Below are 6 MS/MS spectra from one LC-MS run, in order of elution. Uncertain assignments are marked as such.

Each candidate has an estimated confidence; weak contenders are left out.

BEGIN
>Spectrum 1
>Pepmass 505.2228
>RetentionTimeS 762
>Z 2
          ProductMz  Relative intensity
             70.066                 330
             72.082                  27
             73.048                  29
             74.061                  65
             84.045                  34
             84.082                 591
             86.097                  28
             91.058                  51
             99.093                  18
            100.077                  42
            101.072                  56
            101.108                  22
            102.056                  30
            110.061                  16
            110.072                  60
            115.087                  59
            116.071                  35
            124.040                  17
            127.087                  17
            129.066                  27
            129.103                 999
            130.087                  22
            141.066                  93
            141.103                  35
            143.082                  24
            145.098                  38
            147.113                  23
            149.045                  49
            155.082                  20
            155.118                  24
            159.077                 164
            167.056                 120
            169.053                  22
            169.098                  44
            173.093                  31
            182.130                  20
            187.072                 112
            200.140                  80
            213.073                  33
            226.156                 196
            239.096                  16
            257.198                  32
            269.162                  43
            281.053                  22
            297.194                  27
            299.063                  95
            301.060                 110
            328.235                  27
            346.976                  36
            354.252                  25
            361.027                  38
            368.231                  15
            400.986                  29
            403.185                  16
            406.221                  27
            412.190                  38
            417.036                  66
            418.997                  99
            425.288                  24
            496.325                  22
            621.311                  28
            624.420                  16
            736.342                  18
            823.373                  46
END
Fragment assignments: 269.162 y2; 406.221 y3; 621.311 y5; 736.342 y6; 823.373 y7; 412.190 y7^2; 187.072 b2; 403.185 y7-H2O^2; 159.077 a2; 84.045 imm. E-H2O; 86.097 imm. L/I; 101.072 imm. Q; 102.056 imm. E; 110.072 imm. H
Proposed sequence: GESDSQHHL (prob. 0.90)
Modifications: none

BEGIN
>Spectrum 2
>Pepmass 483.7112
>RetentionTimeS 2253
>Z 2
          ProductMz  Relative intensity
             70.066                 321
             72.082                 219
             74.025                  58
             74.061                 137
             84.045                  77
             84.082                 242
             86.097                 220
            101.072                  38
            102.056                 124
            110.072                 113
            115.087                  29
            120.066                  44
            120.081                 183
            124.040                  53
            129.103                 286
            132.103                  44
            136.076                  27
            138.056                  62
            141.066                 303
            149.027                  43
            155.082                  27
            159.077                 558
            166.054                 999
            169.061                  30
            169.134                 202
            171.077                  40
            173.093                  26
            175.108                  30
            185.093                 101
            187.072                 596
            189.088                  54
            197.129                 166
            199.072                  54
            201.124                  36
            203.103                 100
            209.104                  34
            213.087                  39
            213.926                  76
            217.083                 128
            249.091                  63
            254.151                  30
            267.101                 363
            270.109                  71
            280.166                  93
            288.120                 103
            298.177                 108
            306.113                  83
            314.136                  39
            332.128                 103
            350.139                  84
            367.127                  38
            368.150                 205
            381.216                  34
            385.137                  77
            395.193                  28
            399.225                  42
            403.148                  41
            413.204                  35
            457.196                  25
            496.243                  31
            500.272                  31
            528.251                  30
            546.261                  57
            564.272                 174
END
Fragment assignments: 166.054 y1; 267.101 y2; 368.150 y3; 564.272 y5; 187.072 b2; 288.120 b3; 403.148 b4; 203.103 y2-CH4SO; 249.091 y2-H2O; 350.139 y3-H2O; 500.272 y5-CH4SO; 546.261 y5-H2O; 169.061 b2-H2O; 270.109 b3-H2O; 385.137 b4-H2O; 159.077 a2; 169.134 internal PV-CO; 185.093 internal DP-CO; 189.088 internal TD-CO; 197.129 internal PV; 199.072 internal TD-H2O; 201.124 internal VT; 213.087 internal DP; 217.083 internal TD; 280.166 internal PVT-H2O; 298.177 internal PVT; 314.136 internal TDP; 399.225 internal PVTT; 413.204 internal TDPV; 70.066 imm. P; 72.082 imm. V; 74.061 imm. T; 84.045 imm. E-H2O; 102.056 imm. E
Proposed sequence: GETDPVTTM[+15.9949] (prob. 0.99)
Modifications: oxidation on M9

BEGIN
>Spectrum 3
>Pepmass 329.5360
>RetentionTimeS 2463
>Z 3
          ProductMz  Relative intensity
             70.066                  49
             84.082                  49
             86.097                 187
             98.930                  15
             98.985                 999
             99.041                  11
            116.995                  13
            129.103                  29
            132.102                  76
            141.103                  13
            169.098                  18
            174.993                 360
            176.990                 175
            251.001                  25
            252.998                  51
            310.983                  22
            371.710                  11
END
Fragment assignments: 132.102 y1; 371.710 b7^2; 70.066 imm. P; 84.082 imm. K-NH3; 86.097 imm. L/I
Proposed sequence: KESKTPAIL (prob. 0.80)

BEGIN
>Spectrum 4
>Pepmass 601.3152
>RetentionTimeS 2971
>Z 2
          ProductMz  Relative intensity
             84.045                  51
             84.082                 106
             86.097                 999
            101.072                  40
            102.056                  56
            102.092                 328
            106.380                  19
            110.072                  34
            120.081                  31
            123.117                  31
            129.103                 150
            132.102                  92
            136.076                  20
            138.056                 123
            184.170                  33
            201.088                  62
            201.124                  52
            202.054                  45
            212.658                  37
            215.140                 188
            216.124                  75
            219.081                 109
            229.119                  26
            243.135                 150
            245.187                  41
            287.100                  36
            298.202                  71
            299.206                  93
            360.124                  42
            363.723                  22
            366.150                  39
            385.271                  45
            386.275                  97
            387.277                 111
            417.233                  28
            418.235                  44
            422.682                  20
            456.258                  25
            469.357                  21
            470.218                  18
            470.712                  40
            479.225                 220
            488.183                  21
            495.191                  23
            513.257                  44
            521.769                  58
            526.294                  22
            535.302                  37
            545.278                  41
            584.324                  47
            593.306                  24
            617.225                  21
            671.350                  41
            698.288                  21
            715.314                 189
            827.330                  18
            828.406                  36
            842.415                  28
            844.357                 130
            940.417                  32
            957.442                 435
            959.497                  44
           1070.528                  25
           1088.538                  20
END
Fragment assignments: 132.102 y1; 245.187 y2; 959.497 y9; 1088.538 y10; 243.135 b2; 456.258 b4; 671.350 b6; 842.415 b8; 957.442 b9; 479.225 b9^2; 1070.528 b10; 940.417 b9-NH3; 470.218 b9-H2O^2; 470.712 b9-NH3^2; 215.140 a2; 201.124 internal DI-CO; 229.119 internal DI; 287.100 internal GND; 84.045 imm. E-H2O; 86.097 imm. L/I; 101.072 imm. Q; 102.056 imm. E
Proposed sequence: IEGRSQGNDIL (prob. 0.99)
Modifications: none

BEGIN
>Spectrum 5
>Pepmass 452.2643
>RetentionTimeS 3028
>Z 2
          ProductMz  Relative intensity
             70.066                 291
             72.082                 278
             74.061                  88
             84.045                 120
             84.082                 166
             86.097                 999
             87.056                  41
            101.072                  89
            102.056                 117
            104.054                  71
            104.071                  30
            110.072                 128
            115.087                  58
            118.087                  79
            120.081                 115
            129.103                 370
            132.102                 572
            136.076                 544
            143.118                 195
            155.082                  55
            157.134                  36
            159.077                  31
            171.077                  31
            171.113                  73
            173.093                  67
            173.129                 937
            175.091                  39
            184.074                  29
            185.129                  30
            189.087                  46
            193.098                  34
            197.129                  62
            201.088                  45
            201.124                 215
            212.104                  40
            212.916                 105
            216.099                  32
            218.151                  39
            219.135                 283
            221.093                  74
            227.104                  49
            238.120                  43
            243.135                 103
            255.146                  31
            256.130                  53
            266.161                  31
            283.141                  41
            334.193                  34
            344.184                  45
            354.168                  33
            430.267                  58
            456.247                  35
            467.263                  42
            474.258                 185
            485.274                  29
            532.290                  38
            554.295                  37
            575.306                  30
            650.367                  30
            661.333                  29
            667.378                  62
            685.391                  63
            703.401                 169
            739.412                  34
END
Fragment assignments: 132.102 y1; 219.135 y2; 474.258 y5; 575.306 y6; 703.401 y7; 201.124 b2; 430.267 b4; 685.391 b7; 456.247 y5-H2O; 667.378 b7-H2O; 334.193 b7-H2O^2; 173.129 a2; 155.082 internal PG; 159.077 internal GT; 171.077 internal TS-H2O; 189.087 internal TS; 238.120 internal TPG-H2O; 256.130 internal TPG; 70.066 imm. P; 74.061 imm. T; 84.082 imm. K-NH3; 86.097 imm. L/I
Proposed sequence: SLKTPGTSL (prob. 0.99)
Modifications: none

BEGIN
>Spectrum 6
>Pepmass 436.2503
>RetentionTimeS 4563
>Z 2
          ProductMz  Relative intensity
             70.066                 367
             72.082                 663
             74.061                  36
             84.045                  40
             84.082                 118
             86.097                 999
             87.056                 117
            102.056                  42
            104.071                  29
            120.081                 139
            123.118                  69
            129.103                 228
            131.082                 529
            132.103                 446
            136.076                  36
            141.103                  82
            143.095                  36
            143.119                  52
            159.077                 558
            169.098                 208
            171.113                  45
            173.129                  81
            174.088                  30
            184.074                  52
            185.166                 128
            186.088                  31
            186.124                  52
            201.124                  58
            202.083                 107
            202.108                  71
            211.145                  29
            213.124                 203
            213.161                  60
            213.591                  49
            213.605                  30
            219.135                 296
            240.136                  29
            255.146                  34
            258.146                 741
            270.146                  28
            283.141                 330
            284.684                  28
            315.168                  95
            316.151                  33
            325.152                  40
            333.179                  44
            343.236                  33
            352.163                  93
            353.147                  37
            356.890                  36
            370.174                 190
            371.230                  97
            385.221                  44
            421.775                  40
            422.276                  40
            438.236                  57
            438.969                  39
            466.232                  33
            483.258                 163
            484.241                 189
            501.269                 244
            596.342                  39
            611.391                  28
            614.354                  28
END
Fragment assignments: 132.103 y1; 219.135 y2; 333.179 y3; 501.269 y5; 614.354 y6; 159.077 b2; 258.146 b3; 371.230 b4; 201.124 y2-H2O; 315.168 y3-H2O; 316.151 y3-NH3; 483.258 y5-H2O; 484.241 y5-NH3; 596.342 y6-H2O; 240.136 b3-H2O; 131.082 a2; 343.236 a4; 141.103 internal PA-CO; 143.119 internal AV-CO; 169.098 internal PA; 171.113 internal AV; 174.088 internal NS-CO; 184.074 internal NS-H2O; 185.166 internal VI-CO; 186.088 internal AN; 202.083 internal NS; 211.145 internal IP; 213.161 internal VI; 283.141 internal PAN; 370.174 internal PANS; 70.066 imm. P; 72.082 imm. V; 86.097 imm. L/I; 87.056 imm. N
Proposed sequence: SAVIPANSL (prob. 0.99)
Modifications: none

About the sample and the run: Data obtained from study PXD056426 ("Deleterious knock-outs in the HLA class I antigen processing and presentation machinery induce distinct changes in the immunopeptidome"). Sample source (organism): Homo sapiens. The study examines how knocking out single genes of the HLA class I antigen processing and presentation machinery (B2M, TAP1, TAP2, TAPBP, IRF2, PDIA3, ERAP1, GANAB, SPPL3, CANX, CALR) in isogenic HAP1 cells changes the presented immunopeptidome compared with wild type cells. Three biological replicates per clone were immunoprecipitated for HLA-I peptides and measured by DDA and DIA, alongside shotgun proteomics. HLA-I complexes immunoprecipitated with cross-linked W6/32 antibody from 10^8 cells, C18 desalting, iRT spike-in; Easy-nLC 1200 with 450 mm C18 column, 120 min gradient, Q Exactive HF-X, DDA Top20 and DIA. The sample: strain: HAP1; material: cultured cells; extract: HLA class I immunopeptides (W6/32 immunoprecipitation). The peptides under study were measured in the absence of a protease digestion step. Ion dissociation was performed by HCD.